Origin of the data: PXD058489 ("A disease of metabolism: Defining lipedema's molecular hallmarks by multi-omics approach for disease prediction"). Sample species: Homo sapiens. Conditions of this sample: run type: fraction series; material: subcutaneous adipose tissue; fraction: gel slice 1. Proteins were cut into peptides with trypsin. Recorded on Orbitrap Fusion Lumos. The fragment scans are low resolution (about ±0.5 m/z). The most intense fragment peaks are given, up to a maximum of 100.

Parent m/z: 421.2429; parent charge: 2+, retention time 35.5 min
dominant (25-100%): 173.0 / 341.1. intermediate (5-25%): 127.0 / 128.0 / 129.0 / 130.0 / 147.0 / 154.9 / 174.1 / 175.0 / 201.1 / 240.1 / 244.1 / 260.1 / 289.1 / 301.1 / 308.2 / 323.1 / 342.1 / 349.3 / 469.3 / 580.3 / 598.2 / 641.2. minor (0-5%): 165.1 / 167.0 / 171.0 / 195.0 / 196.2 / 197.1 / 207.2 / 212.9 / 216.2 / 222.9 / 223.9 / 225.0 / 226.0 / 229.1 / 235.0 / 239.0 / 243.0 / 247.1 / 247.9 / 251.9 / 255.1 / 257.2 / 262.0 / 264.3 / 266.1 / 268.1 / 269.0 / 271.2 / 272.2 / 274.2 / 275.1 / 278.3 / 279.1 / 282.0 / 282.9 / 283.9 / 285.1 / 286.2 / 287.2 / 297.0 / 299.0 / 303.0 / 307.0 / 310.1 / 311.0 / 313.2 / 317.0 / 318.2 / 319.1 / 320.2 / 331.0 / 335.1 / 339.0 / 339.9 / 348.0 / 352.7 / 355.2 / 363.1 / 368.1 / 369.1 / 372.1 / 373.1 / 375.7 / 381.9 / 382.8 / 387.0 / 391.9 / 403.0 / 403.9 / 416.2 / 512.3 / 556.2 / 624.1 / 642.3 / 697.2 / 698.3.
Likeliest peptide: KDPKEPK
Assignment confidence: 30%
Peak labels: 129.0 (y(1)-H2O), 147.0 (y(1)), 244.1 (y(2) or b(2)), 323.1 (b(3)-H2O), 341.1 (b(3)), 469.3 (b(4)), 598.2 (y(5) or b(5))